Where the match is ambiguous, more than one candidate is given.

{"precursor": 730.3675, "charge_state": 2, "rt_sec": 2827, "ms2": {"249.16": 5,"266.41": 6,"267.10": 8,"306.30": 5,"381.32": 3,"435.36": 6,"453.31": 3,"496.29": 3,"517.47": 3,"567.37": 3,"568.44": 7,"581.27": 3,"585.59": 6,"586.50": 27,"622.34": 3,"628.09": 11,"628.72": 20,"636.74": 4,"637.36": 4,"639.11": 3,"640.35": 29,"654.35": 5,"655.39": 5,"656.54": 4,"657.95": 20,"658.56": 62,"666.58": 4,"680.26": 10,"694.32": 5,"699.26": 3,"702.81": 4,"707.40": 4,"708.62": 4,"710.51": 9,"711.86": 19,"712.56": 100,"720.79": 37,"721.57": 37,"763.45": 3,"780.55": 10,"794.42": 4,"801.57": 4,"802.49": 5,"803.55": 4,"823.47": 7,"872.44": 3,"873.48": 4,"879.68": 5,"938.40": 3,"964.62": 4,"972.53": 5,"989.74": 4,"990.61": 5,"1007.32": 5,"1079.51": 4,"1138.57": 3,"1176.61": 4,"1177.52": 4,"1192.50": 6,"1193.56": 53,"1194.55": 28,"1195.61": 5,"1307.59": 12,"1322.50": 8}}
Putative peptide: HEWQVNGLDDIK[Label:13C(6)] [confident, 99%]
Modified residues: a heavy SILAC label on K12
Elemental formula: C58[13C]6H96N18O21
Calculated monoisotopic mass: 1458.7199 Da
Bond coverage: 8 of 11
Source protein: Cofilin-2 (Cfl2, P45591)
Order not shown by the fragments: H1-E2, G7-L8, D10-I11
Assignments: 1193.56 is y10; 721.57 is parent-H2O^2+; 1307.59 is b11; 780.55 is y7; 680.26 is b5; 267.10 is b2; 435.36 is b3-H2O; 990.61 is y9-NH3; 879.68 is y8; 794.42 is b6; 1079.51 is b9; 964.62 is b8; 1177.52 is b10-NH3; 581.27 is b4; 453.31 is b3; 381.32 is y3; 763.45 is y7-NH3; 496.29 is y4

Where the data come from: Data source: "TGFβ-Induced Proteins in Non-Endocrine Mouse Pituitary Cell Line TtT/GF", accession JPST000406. Organism of origin: Mus musculus. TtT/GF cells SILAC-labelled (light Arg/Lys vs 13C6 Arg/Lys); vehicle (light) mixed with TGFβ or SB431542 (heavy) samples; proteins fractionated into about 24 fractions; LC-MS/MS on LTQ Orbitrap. Recorded for this sample: strain: TtT/GF; material: cultured cells; silac mix: vehicle (light) and SB431542 TGFβ receptor I inhibitor (heavy); fraction: fraction 3. The enzyme used for digestion was trypsin. The data come from LTQ Orbitrap. MS2 resolution: low (0.5 m/z tolerance).